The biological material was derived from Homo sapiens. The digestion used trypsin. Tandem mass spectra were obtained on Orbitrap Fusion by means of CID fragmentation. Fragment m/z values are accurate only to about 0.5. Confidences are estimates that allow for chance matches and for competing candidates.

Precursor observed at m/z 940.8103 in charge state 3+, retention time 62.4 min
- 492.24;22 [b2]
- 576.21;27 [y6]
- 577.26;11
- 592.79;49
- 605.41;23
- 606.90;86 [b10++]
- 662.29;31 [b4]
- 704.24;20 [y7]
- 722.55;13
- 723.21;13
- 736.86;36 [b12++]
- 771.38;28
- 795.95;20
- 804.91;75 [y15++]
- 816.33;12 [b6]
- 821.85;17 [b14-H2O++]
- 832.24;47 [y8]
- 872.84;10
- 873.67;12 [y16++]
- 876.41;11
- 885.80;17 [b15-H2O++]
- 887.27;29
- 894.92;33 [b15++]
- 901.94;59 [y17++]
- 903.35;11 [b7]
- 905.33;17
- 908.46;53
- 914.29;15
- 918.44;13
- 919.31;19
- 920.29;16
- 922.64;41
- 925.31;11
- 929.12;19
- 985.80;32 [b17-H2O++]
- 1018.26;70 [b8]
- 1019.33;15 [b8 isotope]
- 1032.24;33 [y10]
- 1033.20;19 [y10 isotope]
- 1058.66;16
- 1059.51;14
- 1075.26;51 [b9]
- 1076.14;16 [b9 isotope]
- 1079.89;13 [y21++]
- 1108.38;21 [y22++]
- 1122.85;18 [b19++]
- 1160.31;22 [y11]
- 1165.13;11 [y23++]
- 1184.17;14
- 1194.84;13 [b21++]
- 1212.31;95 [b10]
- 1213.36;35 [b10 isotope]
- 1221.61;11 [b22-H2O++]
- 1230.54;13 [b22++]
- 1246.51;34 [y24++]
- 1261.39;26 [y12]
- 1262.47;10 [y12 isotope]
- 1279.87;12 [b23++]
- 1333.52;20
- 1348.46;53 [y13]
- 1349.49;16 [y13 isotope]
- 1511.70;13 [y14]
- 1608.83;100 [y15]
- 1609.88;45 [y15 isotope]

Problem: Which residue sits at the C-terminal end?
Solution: Arginine, written R.

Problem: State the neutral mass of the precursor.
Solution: 2819.409 Da, found by subtracting 1.00728 from the m/z and multiplying the difference by 3.

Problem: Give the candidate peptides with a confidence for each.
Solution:
- [TMT6plex]-VYLGPGSDGHPYSTQSIQQGSAVSR: very high

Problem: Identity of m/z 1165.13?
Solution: What appears at m/z 1165.13 is y23++, namely the last 23 residues (LGPGSDGHPYSTQSIQQGSAVSR), charge 2+.